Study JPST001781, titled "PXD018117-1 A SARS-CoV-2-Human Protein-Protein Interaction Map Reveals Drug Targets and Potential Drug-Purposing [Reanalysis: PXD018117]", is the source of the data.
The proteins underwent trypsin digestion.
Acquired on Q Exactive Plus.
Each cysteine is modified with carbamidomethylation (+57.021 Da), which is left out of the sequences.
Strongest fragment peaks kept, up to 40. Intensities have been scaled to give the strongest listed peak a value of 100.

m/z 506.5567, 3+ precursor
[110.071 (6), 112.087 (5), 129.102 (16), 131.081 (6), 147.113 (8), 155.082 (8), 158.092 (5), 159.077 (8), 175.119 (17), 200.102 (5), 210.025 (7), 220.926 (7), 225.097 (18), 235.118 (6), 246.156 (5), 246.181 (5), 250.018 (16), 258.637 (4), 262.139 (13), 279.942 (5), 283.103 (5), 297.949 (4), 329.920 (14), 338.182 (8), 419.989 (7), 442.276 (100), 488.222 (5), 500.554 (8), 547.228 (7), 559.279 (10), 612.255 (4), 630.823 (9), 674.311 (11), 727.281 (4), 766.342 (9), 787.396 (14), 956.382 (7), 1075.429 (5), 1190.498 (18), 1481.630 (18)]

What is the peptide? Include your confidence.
{"QAQPHTQDNCYR": 0.99}

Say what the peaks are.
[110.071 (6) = imm. H, 112.087 (5) = imm. R-NH3, 129.102 (16) = ?, 131.081 (6) = ?, 147.113 (8) = ?, 155.082 (8) = ?, 158.092 (5) = y1-NH3, 159.077 (8) = ?, 175.119 (17) = y1, 200.102 (5) = b2, 210.025 (7) = ?, 220.926 (7) = ?, 225.097 (18) = ?, 235.118 (6) = ?, 246.156 (5) = ?, 246.181 (5) = ?, 250.018 (16) = ?, 258.637 (4) = ?, 262.139 (13) = ?, 279.942 (5) = ?, 283.103 (5) = ?, 297.949 (4) = ?, 329.920 (14) = ?, 338.182 (8) = y2, 419.989 (7) = ?, 442.276 (100) = ?, 488.222 (5) = ?, 500.554 (8) = p-H2O+++, 547.228 (7) = y8++, 559.279 (10) = ?, 612.255 (4) = y4, 630.823 (9) = ?, 674.311 (11) = ?, 727.281 (4) = y5, 766.342 (9) = ?, 787.396 (14) = ?, 956.382 (7) = y7, 1075.429 (5) = y8-H2O, 1190.498 (18) = y9, 1481.630 (18) = ?]